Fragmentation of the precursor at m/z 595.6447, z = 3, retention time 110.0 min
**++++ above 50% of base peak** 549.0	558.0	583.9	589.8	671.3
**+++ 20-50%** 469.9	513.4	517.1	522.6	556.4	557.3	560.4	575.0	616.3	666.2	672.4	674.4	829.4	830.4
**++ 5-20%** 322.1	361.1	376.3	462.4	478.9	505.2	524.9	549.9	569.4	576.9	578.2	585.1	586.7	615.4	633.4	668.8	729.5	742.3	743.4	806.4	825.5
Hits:
- (tmt)-NVIPATMSASFDFR (confidence 0.99)
Modified residues: a TMT 6/10/11-plex tag on the N-terminus
Elemental formula: C77[13C]4H126N19[15N]O23S
Precursor error: -0.4 ppm
Share of listed intensity explained: 48%
Cleavages seen: 6 of 13
Precursor neutral mass: 1783.912 Da
Peptide ends: one end was not made by the enzyme
Peak identities: 549.0 is b9-H2O(2+); 558.0 is b9(2+); 589.8 is precursor-H2O(3+); 671.3 is y5; 469.9 is b7-H2O(2+); 556.4 is b3; 513.4 is b8-H2O(2+); 829.4 is y7; 672.4 is y5 iso1; 742.3 is y6; 615.4 is y11(2+); 825.5 is b6; 322.1 is y2; 478.9 is b7(2+); 743.4 is y6 iso1

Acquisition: Sampled organism(s): Homo sapiens. Experimental condition: fraction: 18. Peptides were generated by digestion with trypsin. Spectra were recorded on Orbitrap Fusion Lumos using CID fragmentation. Fragment m/z values are accurate only to about 0.5.